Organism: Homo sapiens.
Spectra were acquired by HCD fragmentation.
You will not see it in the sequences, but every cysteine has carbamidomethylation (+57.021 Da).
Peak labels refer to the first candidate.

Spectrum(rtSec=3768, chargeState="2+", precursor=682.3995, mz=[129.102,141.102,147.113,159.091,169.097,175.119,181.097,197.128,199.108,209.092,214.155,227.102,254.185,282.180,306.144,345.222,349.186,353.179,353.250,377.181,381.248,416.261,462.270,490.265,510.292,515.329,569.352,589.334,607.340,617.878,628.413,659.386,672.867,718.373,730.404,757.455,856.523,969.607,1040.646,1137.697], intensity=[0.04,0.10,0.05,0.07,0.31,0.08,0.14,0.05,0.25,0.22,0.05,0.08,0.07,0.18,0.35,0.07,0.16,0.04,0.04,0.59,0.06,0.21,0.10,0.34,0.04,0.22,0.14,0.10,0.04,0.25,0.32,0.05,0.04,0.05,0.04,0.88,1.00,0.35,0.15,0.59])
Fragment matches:
internal-PA-CO 141.102
internal-PA 169.097
y1 175.119
a2 199.108
b2-H2O 209.092
b2 227.102
internal-PAL 282.180
b3-H2O 306.144
y3 345.222
b4-H2O 377.181
internal-PALV 381.248
y4 416.261
b5-H2O 490.265
internal-PALVE 510.292
y5 515.329
y11++ 569.352
b6-H2O 589.334
b6 607.340
y12++ 617.878
y6 628.413
b7-H2O 718.373
y7 757.455
y8 856.523
y9 969.607
y10 1040.646
y11 1137.697
Best candidate: EPPALVELVAAVR
How sure: 99%
Next best: none
PTMs: none | Calculated mass: 1362.7871 Da | Precursor error: -1.9 ppm | Matched intensity: 88% | Backbone bonds with an ion: 11 of 12 | Protein: Soluble scavenger receptor cysteine-rich domain-containing protein SSC5D (SSC5D, A1L4H1) | Residues whose order the peaks leave open: A11-V12